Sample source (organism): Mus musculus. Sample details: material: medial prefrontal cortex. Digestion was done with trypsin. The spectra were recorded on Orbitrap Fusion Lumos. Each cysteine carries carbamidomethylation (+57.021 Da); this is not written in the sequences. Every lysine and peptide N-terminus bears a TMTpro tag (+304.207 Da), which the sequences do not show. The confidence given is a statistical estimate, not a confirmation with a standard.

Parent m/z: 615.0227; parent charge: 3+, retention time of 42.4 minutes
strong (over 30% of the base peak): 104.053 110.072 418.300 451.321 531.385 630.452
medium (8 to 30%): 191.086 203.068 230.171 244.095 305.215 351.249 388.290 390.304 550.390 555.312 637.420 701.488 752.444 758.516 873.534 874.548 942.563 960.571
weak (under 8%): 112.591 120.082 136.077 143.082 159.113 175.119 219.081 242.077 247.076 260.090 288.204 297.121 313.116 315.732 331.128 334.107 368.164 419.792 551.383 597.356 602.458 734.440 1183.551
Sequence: ILVAGDSMDSVK
Confidence in the match: very strong
Other possibilities: n/a
Elemental formula: C68[13C]14H141N15[15N]4O25S; Error: +2.4 ppm; Matched intensity: 77%; Bonds covered: 11 of 11; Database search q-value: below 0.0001; Protein: AP-2 complex subunit alpha-1 (Ap2a1, P17426); Organism: Mus musculus; Observed mass: 1842.046 Da
Fragment assignments:
imm. M 104.053
internal SM-CO 191.086
internal DS 203.068
internal SM 219.081
internal GDS-H2O 242.077
internal AGD 244.095
internal MD 247.076
internal GDS 260.090
tag ion 305.215
internal AGDS 331.128
internal DSM 334.107
a1 390.304
b1 418.300
y1 451.321
b2 531.385
y2 550.390
a3 602.458
b3 630.452
y3 637.420
b4 701.488
y4-H2O 734.440
y4 752.444
b5 758.516
b6 873.534
b7-H2O 942.563
b7 960.571